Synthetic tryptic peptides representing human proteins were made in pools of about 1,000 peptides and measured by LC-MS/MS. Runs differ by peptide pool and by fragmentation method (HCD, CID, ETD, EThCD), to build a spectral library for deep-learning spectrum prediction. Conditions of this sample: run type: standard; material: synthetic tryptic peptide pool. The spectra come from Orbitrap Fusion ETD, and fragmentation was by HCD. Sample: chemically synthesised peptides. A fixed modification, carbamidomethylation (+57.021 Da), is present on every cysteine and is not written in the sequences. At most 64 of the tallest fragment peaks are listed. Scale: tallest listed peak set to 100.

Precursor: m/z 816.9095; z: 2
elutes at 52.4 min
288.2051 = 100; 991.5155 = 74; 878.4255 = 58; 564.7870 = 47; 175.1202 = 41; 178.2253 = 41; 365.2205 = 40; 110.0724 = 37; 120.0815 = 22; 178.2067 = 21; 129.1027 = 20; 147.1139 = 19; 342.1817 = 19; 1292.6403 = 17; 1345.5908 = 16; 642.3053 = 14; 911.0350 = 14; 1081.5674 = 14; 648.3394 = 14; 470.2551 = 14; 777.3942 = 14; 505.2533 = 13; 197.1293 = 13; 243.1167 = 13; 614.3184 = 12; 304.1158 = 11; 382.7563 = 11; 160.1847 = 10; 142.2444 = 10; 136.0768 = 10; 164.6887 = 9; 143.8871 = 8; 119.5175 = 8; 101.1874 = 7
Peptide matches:
1) (ac)-WIYHLTEGSTDLR, 90%
Modifications: acetylation on the N-terminus | Error: +6.2 ppm | Share of listed intensity explained: 61% | Bond coverage: 8 of 12 | Measured neutral mass: 1631.804 Da
Peak annotations:
288.2051 = 100 "y2"; 991.5155 = 74 "y9"; 878.4255 = 58 "y8"; 564.7870 = 47 "y10++"; 175.1202 = 41 "y1"; 178.2253 = 41 "?"; 365.2205 = 40 "?"; 110.0724 = 37 "imm H"; 120.0815 = 22 "?"; 178.2067 = 21 "?"; 129.1027 = 20 "?"; 147.1139 = 19 "?"; 342.1817 = 19 "b2"; 1292.6403 = 17 "?"; 1345.5908 = 16 "b11"; 642.3053 = 14 "b4"; 911.0350 = 14 "?"; 1081.5674 = 14 "?"; 648.3394 = 14 "y6"; 470.2551 = 14 "?"; 777.3942 = 14 "y7"; 505.2533 = 13 "b3"; 197.1293 = 13 "?"; 243.1167 = 13 "?"; 614.3184 = 12 "a4"; 304.1158 = 11 "int(STD)"; 382.7563 = 11 "?"; 160.1847 = 10 "?"; 142.2444 = 10 "?"; 136.0768 = 10 "imm Y"; 164.6887 = 9 "?"; 143.8871 = 8 "?"; 119.5175 = 8 "?"; 101.1874 = 7 "?"